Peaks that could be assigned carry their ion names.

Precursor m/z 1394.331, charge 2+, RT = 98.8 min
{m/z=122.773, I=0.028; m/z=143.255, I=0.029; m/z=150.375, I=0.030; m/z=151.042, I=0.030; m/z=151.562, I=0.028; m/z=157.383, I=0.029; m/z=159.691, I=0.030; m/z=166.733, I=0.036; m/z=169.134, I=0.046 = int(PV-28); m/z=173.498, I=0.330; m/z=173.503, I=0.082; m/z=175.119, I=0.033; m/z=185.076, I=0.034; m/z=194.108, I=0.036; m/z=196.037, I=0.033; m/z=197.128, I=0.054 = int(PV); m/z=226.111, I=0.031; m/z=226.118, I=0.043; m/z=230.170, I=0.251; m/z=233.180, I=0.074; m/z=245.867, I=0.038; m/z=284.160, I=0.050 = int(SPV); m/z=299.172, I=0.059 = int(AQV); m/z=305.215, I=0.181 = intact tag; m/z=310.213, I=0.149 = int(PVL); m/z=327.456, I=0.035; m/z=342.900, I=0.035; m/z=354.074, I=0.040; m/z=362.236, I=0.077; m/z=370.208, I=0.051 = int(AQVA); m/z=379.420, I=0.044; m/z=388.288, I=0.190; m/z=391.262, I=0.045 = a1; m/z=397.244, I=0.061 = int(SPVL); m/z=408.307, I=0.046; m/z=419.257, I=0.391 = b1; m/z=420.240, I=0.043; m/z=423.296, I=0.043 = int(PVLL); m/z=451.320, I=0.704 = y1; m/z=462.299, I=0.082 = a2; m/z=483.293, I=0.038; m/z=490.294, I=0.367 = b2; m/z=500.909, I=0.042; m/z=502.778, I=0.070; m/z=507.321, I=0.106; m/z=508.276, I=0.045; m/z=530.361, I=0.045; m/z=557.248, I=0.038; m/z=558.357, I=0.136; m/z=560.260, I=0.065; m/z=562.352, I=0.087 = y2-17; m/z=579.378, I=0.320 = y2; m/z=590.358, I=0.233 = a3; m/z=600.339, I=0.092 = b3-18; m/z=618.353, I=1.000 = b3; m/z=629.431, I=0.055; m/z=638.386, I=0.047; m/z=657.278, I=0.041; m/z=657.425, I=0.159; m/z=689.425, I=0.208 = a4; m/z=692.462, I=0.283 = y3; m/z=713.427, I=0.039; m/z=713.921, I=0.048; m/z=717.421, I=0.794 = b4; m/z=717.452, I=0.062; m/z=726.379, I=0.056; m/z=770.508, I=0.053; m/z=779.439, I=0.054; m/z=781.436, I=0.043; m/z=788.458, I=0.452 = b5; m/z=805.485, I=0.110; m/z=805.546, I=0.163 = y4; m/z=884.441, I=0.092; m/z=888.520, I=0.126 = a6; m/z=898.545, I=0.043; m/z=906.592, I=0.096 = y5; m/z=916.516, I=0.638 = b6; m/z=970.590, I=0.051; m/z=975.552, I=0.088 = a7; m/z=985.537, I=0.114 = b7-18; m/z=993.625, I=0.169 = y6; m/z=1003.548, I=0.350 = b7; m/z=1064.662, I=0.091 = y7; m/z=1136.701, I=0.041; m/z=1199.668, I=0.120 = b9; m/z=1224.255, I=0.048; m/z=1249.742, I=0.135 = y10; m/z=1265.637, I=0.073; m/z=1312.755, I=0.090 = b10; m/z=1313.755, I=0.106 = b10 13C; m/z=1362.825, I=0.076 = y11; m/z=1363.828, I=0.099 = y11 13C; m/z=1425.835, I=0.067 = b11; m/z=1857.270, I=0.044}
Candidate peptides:
1. [TMTpro]-NAQVAQSPVLLLGGAASTLLQK[TMTpro], probability 99%
Modified residues: a TMTpro tag on the N-terminus and a TMTpro tag on K22; Elemental formula: C112[13C]14H217N29[15N]4O36; Calculated mass: 2786.6515 Da; Intensity explained: 70%; Bond coverage: 18 of 21; From protein: 2-hydroxyacyl-CoA lyase 2 (Ilvbl, A6K931); Residues: 175-196; Neutral mass: 2786.647 Da; Order not shown by the fragments: P8-V9, G13-A15

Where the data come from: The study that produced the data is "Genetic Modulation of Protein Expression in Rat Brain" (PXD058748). Origin (species): Rattus norvegicus. Sample details: material: whole brain. Protease: trypsin. Mass spectrometer: Orbitrap Fusion. Fragmentation method: HCD.